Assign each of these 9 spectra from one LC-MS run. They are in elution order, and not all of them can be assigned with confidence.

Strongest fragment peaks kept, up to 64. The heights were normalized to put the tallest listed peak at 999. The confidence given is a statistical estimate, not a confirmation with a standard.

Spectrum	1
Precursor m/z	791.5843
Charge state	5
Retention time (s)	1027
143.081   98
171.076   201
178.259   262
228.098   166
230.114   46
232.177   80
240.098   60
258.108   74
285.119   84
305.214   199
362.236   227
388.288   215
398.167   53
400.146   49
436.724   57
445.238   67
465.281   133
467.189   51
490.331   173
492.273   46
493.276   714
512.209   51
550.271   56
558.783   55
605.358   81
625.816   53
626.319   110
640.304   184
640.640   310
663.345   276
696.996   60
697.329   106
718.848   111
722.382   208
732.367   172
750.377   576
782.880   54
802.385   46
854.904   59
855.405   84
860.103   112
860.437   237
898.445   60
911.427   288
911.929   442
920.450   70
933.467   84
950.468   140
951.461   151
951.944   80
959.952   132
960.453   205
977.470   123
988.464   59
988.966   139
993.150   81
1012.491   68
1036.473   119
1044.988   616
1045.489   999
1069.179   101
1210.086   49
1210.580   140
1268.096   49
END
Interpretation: (+304.21)-GMP(+15.99)GSP(+15.99)GGP(+15.99)GNDGK(+304.21)P(+15.99)GPP(+15.99)GSQGESGRP(+15.99)GP(+15.99)PGPSGPR (35%); else another sequence or form (65%)
Ion assignments: 1045.489 = y22^2 iso1 | 493.276 = b2 | 1044.988 = y22^2 | 750.377 = b5 | 911.929 = y19^2 iso1 | 640.640 = y20^3 iso1 | 911.427 = y19^2 | 663.345 = b4 | 860.437 = y24^3 iso1 | 362.236 = b1 | 722.382 = a5 | 960.453 = y20^2 iso1 | 171.076 = int P(+15.99)G | 305.214 = whole tag | 640.304 = y20^3 | 490.331 = int GK(+304.21) | 732.367 = b5-18 | 228.098 = int P(+15.99)GG | 950.468 = y10 | 988.966 = y21^2 iso1 | 465.281 = a2 | 959.952 = y20^2 | 977.470 = b8 | 1036.473 = y22-17^2 | 860.103 = y24^3 | 718.848 = y15^2 | 697.329 = y22^3 iso1 | 143.081 = int P(+15.99)G-28 | 855.405 = y18^2 iso1 | 933.467 = b14^2 | 285.119 = int P(+15.99)GN | 993.150 = y28^3 | 605.358 = int DGK(+304.21) | 258.108 = int P(+15.99)GS | 920.450 = b7 | 898.445 = y25^3 | 240.098 = int P(+15.99)GS-18 | 696.996 = y22^3 | 988.464 = y21^2 | 854.904 = y18^2 | 782.880 = y16^2 | 398.167 = int P(+15.99)GGP(+15.99)G | 625.816 = y13^2 | 512.209 = int P(+15.99)GGP(+15.99)GN | 400.146 = int P(+15.99)GND

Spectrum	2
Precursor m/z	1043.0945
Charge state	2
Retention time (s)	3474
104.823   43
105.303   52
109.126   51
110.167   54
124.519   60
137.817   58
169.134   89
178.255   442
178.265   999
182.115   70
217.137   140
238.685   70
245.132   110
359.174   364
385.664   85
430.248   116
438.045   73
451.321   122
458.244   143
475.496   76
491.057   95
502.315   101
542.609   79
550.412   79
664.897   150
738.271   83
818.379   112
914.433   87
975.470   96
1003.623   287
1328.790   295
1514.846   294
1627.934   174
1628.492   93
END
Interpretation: IMNVIGEPIDERGPIK(+304.21) (90%)
Ion assignments: 359.174 = b3 | 1328.790 = y9 | 1514.846 = y11 | 1003.623 = y6 | 1627.934 = y12 | 664.897 = y9^2 | 458.244 = b4 | 217.137 = a2 | 451.321 = y1 | 430.248 = a4 | 245.132 = b2

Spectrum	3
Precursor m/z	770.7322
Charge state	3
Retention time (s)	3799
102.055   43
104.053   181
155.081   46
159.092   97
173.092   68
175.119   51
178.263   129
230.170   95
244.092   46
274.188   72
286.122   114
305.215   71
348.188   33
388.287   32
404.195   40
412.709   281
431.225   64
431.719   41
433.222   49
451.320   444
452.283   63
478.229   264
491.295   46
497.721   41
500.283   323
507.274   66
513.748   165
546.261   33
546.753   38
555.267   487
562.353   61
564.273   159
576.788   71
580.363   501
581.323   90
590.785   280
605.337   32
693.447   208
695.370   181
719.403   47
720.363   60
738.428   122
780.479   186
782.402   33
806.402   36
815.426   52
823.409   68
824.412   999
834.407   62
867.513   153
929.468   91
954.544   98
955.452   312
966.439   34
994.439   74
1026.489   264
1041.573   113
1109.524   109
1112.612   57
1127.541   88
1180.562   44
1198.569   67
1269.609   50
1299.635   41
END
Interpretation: (+304.21)-FENEMATAASSSSLEK(+304.21) (99%)
Ion assignments: 824.412 = b4 | 580.363 = y2 | 451.320 = y1 | 955.452 = b5 | 1026.489 = b6 | 693.447 = y3 | 780.479 = y4 | 104.053 = imm. M | 695.370 = b3 | 867.513 = y5 | 1041.573 = y7 | 1109.524 = b7-18 | 954.544 = y6 | 581.323 = b2 | 1127.541 = b7 | 305.215 = whole tag | 173.092 = int AT | 1198.569 = b8 | 452.283 = b1 | 562.353 = y2-18 | 1112.612 = y8 | 1269.609 = b9 | 155.081 = int AT-18 | 244.092 = int EN | 1180.562 = b8-18 | 102.055 = imm. E | 806.402 = b4-18

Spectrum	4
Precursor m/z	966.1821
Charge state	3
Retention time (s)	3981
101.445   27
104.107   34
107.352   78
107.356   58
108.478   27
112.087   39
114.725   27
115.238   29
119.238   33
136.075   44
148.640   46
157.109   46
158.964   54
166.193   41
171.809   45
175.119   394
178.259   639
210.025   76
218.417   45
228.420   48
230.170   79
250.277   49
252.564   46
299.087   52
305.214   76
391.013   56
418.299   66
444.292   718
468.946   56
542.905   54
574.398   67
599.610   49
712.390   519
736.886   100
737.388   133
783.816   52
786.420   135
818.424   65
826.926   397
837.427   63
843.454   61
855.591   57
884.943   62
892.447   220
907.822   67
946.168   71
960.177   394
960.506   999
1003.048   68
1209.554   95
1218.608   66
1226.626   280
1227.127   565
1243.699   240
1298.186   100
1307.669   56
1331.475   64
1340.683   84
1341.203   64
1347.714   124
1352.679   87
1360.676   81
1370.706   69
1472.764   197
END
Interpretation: (+304.21)-IRPTVQEDGGDVIYRGFEDGIVR via the M+1 peak (90%)
Ion assignments: 960.506 = parent-17^3 iso1 | 444.292 = y4 | 1227.127 = b19^2 iso1 | 712.390 = y12^2 | 826.926 = y15^2 | 960.177 = parent-17^3 | 175.119 = y1 | 1226.626 = b19^2 | 1243.699 = b8 | 892.447 = y8 | 1472.764 = b11 | 786.420 = b12^2 | 737.388 = b11^2 iso1 | 736.886 = b11^2 | 305.214 = whole tag | 574.398 = b2 | 418.299 = b1 | 1307.669 = y11-17 | 157.109 = y1-18 | 136.075 = imm. Y | 112.087 = imm. R-17

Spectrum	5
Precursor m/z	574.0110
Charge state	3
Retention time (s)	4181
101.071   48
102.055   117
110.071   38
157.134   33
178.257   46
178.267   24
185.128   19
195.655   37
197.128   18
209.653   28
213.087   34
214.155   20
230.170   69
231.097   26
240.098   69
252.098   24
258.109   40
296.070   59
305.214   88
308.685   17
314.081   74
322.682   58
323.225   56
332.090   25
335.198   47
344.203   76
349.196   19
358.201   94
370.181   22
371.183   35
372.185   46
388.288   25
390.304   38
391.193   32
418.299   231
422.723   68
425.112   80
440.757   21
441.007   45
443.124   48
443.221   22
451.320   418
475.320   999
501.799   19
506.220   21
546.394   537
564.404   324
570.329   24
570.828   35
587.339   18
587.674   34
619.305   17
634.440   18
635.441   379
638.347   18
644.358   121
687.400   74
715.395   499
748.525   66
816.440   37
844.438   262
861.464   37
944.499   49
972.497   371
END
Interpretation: (+304.21)-LD(-18.01)EAEQLALK(+304.21) (35%); else (+304.21)-LD(-18.01)EAEQIALK(+304.21) (35%); else (+304.21)-LDE(-18.01)AEQLALK(+304.21) (15%)
Ion assignments (first sequence): 546.394 = y2-18 | 715.395 = b4 | 451.320 = y1 | 635.441 = y3 | 972.497 = b6 | 564.404 = y2 | 844.438 = b5 | 418.299 = b1 | 644.358 = b3 | 102.055 = imm. E | 305.214 = whole tag | 687.400 = a4 | 240.098 = int EQ-18 | 748.525 = y4 | 944.499 = a6 | 101.071 = imm. Q | 258.109 = int EQ | 390.304 = a1 | 816.440 = a5 | 157.134 = int LA-28 | 185.128 = int LA

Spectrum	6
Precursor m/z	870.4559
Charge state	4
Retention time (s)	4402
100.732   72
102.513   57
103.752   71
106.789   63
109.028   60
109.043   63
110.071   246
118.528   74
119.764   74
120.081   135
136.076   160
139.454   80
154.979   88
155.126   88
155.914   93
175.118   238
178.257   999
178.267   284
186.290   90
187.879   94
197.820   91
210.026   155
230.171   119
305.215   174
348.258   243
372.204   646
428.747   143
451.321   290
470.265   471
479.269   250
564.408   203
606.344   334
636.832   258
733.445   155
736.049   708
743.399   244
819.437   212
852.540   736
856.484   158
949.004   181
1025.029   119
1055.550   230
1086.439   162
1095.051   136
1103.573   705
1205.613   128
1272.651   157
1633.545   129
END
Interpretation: (+304.21)-DSVHLTWEPPDDDGGSPLTGYVVEK(+304.21)R via the M+1 peak (90%)
Ion assignments: 736.049 = y18^3 | 1103.573 = y18^2 | 372.204 = b4^2 | 470.265 = b6-18^2 | 606.344 = b3 | 636.832 = b8^2 | 479.269 = b6^2 | 110.071 = imm. H | 743.399 = b4 | 175.118 = y1 | 949.004 = y15^2 | 305.215 = whole tag | 136.076 = imm. Y | 856.484 = b5 | 1272.651 = b8 | 733.445 = y10^2 | 428.747 = b5^2 | 1095.051 = y18-17^2

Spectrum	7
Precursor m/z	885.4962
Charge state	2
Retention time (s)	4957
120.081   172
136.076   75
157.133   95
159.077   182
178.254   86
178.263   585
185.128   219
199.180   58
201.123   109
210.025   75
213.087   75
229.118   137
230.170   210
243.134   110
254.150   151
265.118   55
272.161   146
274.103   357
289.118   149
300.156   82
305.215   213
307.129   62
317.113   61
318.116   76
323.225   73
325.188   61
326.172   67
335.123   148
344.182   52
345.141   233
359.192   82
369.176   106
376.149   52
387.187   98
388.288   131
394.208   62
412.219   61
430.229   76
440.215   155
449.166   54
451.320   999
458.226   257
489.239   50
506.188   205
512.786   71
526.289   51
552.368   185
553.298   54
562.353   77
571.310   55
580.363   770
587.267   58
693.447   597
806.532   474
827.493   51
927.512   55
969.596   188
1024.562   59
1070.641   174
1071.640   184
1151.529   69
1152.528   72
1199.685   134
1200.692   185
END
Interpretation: LASADIETYLLEK(+304.21) (99%)
Ion assignments: 451.320 = y1 | 580.363 = y2 | 693.447 = y3 | 806.532 = y4 | 274.103 = int SAD | 458.226 = b5 | 345.141 = int ASAD | 185.128 = b2 | 305.215 = whole tag | 969.596 = y5 | 1200.692 = y7 iso1 | 1071.640 = y6 iso1 | 159.077 = int AS | 1070.641 = y6 | 440.215 = b5-18 | 254.150 = b3-18 | 272.161 = b3 | 229.118 = int DI | 1199.685 = y7 | 243.134 = int IE | 201.123 = int DI-28 | 387.187 = int SADI | 157.133 = a2 | 300.156 = int ADI | 562.353 = y2-18 | 430.229 = a5 | 136.076 = imm. Y | 326.172 = int IET-18 | 325.188 = b4-18 | 265.118 = int TY | 571.310 = b6 | 553.298 = b6-18 | 344.182 = int IET

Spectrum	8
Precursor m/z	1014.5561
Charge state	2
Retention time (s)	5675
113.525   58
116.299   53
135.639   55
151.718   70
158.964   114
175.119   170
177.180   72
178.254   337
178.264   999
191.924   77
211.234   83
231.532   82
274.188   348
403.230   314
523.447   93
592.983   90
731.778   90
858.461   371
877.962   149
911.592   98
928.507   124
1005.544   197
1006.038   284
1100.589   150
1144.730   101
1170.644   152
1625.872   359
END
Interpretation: (+304.21)-AVFVDLEPTVIDEVR with a sodium ion in place of a proton (+21.982 Da) (unlocalised) (40%); else another sequence or form (60%)
Ion assignments: 858.461 = b5 | 1625.872 = b12 | 274.188 = y2 | 403.230 = y3 | 1006.038 = parent-17^2 | 1005.544 = parent-18^2 | 175.119 = y1 | 1170.644 = y10 | 1100.589 = b7 | 928.507 = y8

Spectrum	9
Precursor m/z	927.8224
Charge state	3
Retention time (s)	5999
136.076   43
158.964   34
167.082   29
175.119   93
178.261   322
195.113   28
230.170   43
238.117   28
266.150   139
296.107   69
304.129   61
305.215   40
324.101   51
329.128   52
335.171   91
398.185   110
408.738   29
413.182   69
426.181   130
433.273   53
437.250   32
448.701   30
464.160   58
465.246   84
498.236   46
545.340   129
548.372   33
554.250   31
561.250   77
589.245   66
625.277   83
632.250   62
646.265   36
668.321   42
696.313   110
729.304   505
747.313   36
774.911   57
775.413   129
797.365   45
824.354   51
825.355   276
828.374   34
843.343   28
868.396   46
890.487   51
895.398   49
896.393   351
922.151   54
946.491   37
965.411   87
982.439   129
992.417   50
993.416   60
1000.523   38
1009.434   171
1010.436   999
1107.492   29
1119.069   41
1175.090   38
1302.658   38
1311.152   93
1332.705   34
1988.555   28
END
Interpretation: (+304.21)-QTNLENLDQAFSVAERDLGVTR via the M+1 peak (75%); else (+304.21)-QTNLEN(+0.98)LDQAFSVAERDLGVTR (5%); else another sequence or form (20%)
Ion assignments (first sequence): 775.413 = y14^2 iso1 | 545.340 = y5 | 175.119 = y1 | 774.911 = y14^2 | 433.273 = b1 | 890.487 = b5 | 305.215 = whole tag | 408.738 = y7^2

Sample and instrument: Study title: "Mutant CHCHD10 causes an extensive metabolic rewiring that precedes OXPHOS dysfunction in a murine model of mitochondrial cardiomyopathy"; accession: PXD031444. The sample under study is from Mus musculus. Recorded for this sample: material: heart. The peptides result from digestion with trypsin. Setup: Orbitrap Fusion Lumos, HCD.